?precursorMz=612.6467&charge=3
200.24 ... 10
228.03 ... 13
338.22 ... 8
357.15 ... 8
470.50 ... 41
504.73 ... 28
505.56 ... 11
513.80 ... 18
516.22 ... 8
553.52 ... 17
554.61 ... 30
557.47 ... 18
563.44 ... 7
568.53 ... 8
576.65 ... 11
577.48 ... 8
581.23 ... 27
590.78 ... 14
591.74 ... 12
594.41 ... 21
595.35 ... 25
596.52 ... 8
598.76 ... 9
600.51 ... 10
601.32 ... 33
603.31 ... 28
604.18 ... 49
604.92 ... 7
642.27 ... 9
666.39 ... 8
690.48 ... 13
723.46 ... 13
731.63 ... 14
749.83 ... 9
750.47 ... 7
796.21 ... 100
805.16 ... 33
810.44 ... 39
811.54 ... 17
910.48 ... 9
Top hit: NIEGANVQTVSGLNTYR (confidence 0.99)
Molecular formula: C77H126N24O28
Mass error: +0.5 ppm
Explained intensity: 36%
Bonds covered: 7 of 16
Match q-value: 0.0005
Organism: Bacteroides thetaiotaomicron
Observed mass: 1834.918 Da
Residues the ladder does not order: N1-I2, G4-V10, N14-T15, Y16-R17
What each peak is: 810.44 y7, 805.16 y15(2+), 581.23 b6-18, 557.47 b11(2+), 513.80 b10(2+), 811.54 y7 13C, 553.52 y4, 731.63 y14-18(2+), 690.48 b14-18(2+), 723.46 y6, 228.03 b2, 200.24 a2, 749.83 b15(2+), 642.27 b13(2+), 357.15 b3, 338.22 y2, 666.39 y5

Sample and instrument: Sample origin: Bacteroides thetaiotaomicron. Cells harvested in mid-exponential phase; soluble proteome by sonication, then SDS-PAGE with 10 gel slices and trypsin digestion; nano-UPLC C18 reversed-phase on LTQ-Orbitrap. Experimental condition: strain: 3731. The peptides result from digestion with trypsin. Fragmentation was carried out by CID, with LTQ Orbitrap Classic as the instrument. Low-resolution MS/MS; allow 0.5 m/z on fragment masses.